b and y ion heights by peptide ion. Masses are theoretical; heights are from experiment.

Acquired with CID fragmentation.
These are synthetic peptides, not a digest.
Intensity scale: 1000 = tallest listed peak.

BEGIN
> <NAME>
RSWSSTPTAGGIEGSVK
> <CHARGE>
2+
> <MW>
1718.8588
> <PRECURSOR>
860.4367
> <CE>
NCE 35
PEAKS
246.1812; 27 [y2]
333.2133; 81 [y3]
373.7058; 81 [y8(2+)]
390.2347; 297 [y4]
409.2243; 54 [y9(2+)]
430.2197; 81 [b3]
452.2196; 27 [b8(2+)]
459.7482; 108 [y10(2+)]
508.2746; 54 [y11(2+)]
516.2489; 81 [b10(2+)]
517.2518; 135 [b4]
519.2773; 378 [y5]
544.7596; 243 [b11(2+)]
601.3016; 595 [b12(2+)]
602.3144; 108 [y13(2+)]
604.2838; 189 [b5]
632.3614; 324 [y6]
665.8229; 81 [b13(2+)]
689.3828; 216 [y7]
694.3337; 162 [b14(2+)]
705.3315; 1000 [b6]
737.8497; 108 [b15(2+)]
738.8701; 81 [y15(2+)]
746.4043; 567 [y8]
782.3861; 81 [y16(2+)]
787.3839; 135 [b16(2+)]
802.3842; 108 [b7]
817.4414; 406 [y9]
903.4319; 270 [b8]
918.4891; 108 [y10]
974.4690; 514 [b9]
1015.5419; 865 [y11]
1031.4905; 324 [b10]
1088.5120; 514 [b11]
1116.5895; 189 [y12]
1201.5961; 729 [b12]
1203.6216; 162 [y13]
1290.6536; 81 [y14]
1330.6385; 946 [b13]
1387.6600; 189 [b14]
1474.6921; 324 [b15]
1476.7329; 108 [y15]
1563.7649; 108 [y16]
1573.7605; 432 [b16]
END

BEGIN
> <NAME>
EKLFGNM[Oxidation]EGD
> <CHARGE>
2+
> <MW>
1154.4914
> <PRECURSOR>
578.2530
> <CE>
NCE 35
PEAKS
191.0663; 80 [y2]
258.1448; 60 [b2]
288.1630; 10 [b5(2+)]
320.1089; 60 [y3]
345.1845; 10 [b6(2+)]
371.2289; 150 [b3]
418.7022; 40 [b7(2+)]
467.1442; 320 [y4]
483.2235; 80 [b8(2+)]
511.7342; 140 [b9(2+)]
513.7317; 130 [y9(2+)]
518.2973; 440 [b4]
581.1872; 10 [y5]
638.2086; 1000 [y6]
689.3617; 170 [b6]
785.2770; 680 [y7]
836.3971; 90 [b7]
898.3611; 310 [y8]
965.4397; 120 [b8]
1022.4612; 30 [b9]
1026.4561; 30 [y9]
END

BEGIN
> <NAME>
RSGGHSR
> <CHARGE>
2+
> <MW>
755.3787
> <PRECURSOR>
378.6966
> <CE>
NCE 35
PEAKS
175.1190; 691 [y1]
228.6193; 36 [y4(2+)]
244.1404; 109 [b2]
248.1248; 236 [b5(2+)]
257.1300; 127 [y5(2+)]
262.1510; 109 [y2]
291.6408; 400 [b6(2+)]
300.6461; 255 [y6(2+)]
301.1619; 73 [b3]
358.1833; 182 [b4]
399.2099; 73 [y3]
456.2314; 55 [y4]
495.2422; 473 [b5]
513.2528; 473 [y5]
582.2743; 673 [b6]
600.2849; 1000 [y6]
END